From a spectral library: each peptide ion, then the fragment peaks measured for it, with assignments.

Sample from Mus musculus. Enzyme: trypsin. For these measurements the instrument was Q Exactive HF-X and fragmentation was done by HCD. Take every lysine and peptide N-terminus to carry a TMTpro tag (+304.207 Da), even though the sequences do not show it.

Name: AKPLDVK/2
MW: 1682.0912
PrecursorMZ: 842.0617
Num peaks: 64
110.072 14
136.077 10
169.440 5
175.120 3
176.161 9
179.171 3
230.172 43
233.182 15
233.188 7
305.215 30 intact tag
323.228 9
348.258 6 a1
376.254 22 b1
388.290 21
433.277 6
451.323 33 y1
504.350 4
550.392 54 y2
567.366 12 b5++
647.426 6
650.432 19
654.436 8 y6++
665.421 15 y3
689.955 5
714.420 4
717.430 8
758.479 7 internal KPLD
780.565 18 a2
807.557 4
808.560 76 b2
829.512 3
857.549 5 y5-H2O
860.568 5
875.558 73 y5
904.558 4
972.591 10
975.597 18
990.705 4 a4
1018.698 11 b4
1071.660 4
1074.668 8
1132.720 3
1133.726 59 b5
1146.731 5
1149.735 9
1220.773 5
1232.795 13 b6
1295.818 8
1307.863 8 y6
1349.826 3
1360.835 4
1366.854 9
1378.903 7
1450.940 5
1453.946 8
1504.951 3
1506.974 5
1507.960 5
1520.986 10
1521.733 4
1521.979 44
1522.809 3
1524.982 100
1552.974 3
Confidence in the match: almost certain

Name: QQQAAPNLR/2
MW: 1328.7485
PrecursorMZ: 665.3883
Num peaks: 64
110.072 14
112.088 3 imm. R-NH3
115.088 2
125.072 2
136.077 7
147.114 5
153.067 2
157.062 2
159.077 4
171.078 3
173.130 15
175.120 16 y1
200.141 2
212.104 8
221.105 2
226.156 6
230.172 3
233.180 2
233.189 3
249.100 4
271.178 2 y2-NH3
271.675 3
285.672 8 y5++
288.205 3 y2
305.217 3 intact tag
325.189 4 internal PNL
345.202 4
380.721 3
385.223 3 y7++
405.283 3 a1
408.707 11
433.278 16 b1
443.218 3
444.248 4
452.223 6
477.730 2
482.275 10 y4-NH3
486.735 2
499.302 9 y4
528.253 3
561.337 4 b2
570.338 11 y5
571.770 3
572.270 3
580.774 2
581.275 2
641.377 5 y6
656.873 5 prec-NH3++
670.332 4
689.398 6 b3
760.435 10 b4
769.436 4 y7
831.473 13 b5
897.496 8 y8
1025.555 3 b7-NH3
1097.590 6
1150.609 3
1151.602 14
1154.612 6
1167.630 12
1168.627 100
1171.637 41
1196.622 4
1199.633 3
Confidence in the match: almost certain

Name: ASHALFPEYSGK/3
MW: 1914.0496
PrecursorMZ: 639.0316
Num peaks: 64
110.073 17 imm. H
120.082 5 imm. F
124.403 2
136.077 4 imm. Y
175.121 5
199.110 14 internal PE-CO
217.136 2 internal FP-CO
227.105 20 internal PE
230.172 9
245.131 2 internal FP
265.120 1
277.674 3
286.178 1
286.680 35
291.673 8 b3-H2O++
300.176 5
300.663 2
300.678 100 b3++
305.218 4 intact tag
322.199 9
335.695 6
336.197 88 b4++
348.260 2 a1
374.175 2 internal FPE
376.255 9 b1
378.742 9
388.292 2
390.170 4 internal PEY
392.739 18 b5++
445.277 2 b2-H2O
451.325 7 y1
452.277 2
463.288 20 b2
466.275 2 b6++
492.774 3 y6++
508.347 16 y2
572.354 5 a3
582.335 2 b3-H2O
595.379 22 y3
599.343 1
600.348 16 b3
630.387 1
643.391 5 a4
671.386 22 b4
704.431 2
705.437 2
755.377 2
756.475 4 a5
758.444 20 y4
784.471 11 b5
788.453 1
869.475 2 y5-H2O
887.487 7 y5
901.539 2
903.546 3 a6
931.543 4 b6
984.542 19 y6
1047.619 3
1101.634 6
1117.656 4
1118.658 34
1119.656 39
1131.615 2 y7
1146.656 3
Confidence in the match: almost certain

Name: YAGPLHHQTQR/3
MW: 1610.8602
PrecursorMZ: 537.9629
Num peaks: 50
110.072 100 imm. H
115.087 6
115.305 5
136.076 23 imm. Y
147.101 8
163.572 5
167.056 14
175.120 20 y1
188.245 5
204.785 5
229.549 5
275.125 7 internal HH
299.062 20
299.967 6
301.059 15
302.662 25
335.176 12 y5++
346.222 6
400.365 5
403.705 13 y6++
404.226 9 y3
409.937 6
417.036 7
425.276 6
468.279 14 b1
471.437 5
473.779 10
480.062 6
506.286 8
516.619 19
516.948 50
532.284 21 y4
596.337 44 b3
661.858 8
669.344 55 y5
671.334 6
693.356 29
694.846 12
730.882 6
748.372 7
749.361 6
778.478 14 a5
806.403 15 y6
806.474 18 b5
881.681 6
919.482 10 y7
970.066 6
1017.540 7
1073.563 12 y9
1144.597 9 y10
Confidence in the match: almost certain

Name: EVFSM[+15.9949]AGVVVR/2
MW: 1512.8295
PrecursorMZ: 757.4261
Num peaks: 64
110.072 12
120.081 3 imm. F
136.076 5
143.076 2
143.187 2
158.093 2 y1-NH3
175.119 13 y1
179.170 2
223.156 3
228.135 2
230.171 3
233.181 7
257.161 4 y2-NH3
274.188 2 y2
302.657 3
305.214 4 intact tag
323.226 3
356.230 2 y3-NH3
373.257 2 y3
406.264 3 a1
416.733 2
434.259 8 b1
440.285 2
448.731 2
451.321 7
468.279 2
493.257 2
505.333 7 a2
529.346 2 y5
533.329 5 b2
598.367 4
600.384 4 y6
652.401 3 a3
657.406 10
680.398 5 b3
683.421 3 y7-CH4SO
697.426 2
704.407 2
725.425 100 prec-CH4SO++
739.435 2 a4
749.912 4
752.406 2
767.429 3 b4
770.453 3 y8-CH4SO
878.482 2
917.522 6 y9-CH4SO
978.527 5 b7-CH4SO
1016.591 12 y10-CH4SO
1042.521 2 b7
1077.593 3 b8-CH4SO
1145.632 3
1176.663 2 b9-CH4SO
1216.671 3
1217.668 4
1270.686 4
1271.680 7
1287.708 57
1288.706 59
1315.703 4
1318.700 2
1336.691 2
1351.704 7
1352.699 7
1359.797 2
Confidence in the match: almost certain

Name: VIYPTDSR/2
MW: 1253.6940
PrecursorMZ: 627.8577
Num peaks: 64
110.072 21
112.087 8 imm. R-NH3
114.395 3
115.087 5
116.071 3
118.105 3
120.081 4
136.071 4
136.076 18 imm. Y
158.093 7 y1-NH3
175.119 21 y1
179.170 4
186.088 3
230.171 13
232.178 8
233.181 19
245.125 5 y2-NH3
255.146 16
262.151 49 y2
272.172 11
286.140 7
302.660 7
305.214 22 intact tag
306.160 3
323.224 7
376.289 3 a1
388.288 5
404.284 9 b1
433.274 15
440.284 4
451.321 15
453.326 8
481.311 13
517.371 9 b2
556.320 3
558.251 3 y5-NH3
575.277 4 y5
595.357 10
595.857 100
609.378 4
611.326 4
612.325 4
620.343 6
624.347 10
663.400 3
680.429 6 b3
778.471 4
802.454 3
803.457 6
819.468 4
820.473 4
851.423 4 y7
856.346 6
958.530 4
1011.549 6
1012.546 8
1027.564 6
1028.571 54
1029.570 90
1056.555 4
1076.540 6
1092.572 10
1093.567 36
1141.479 5
Confidence in the match: almost certain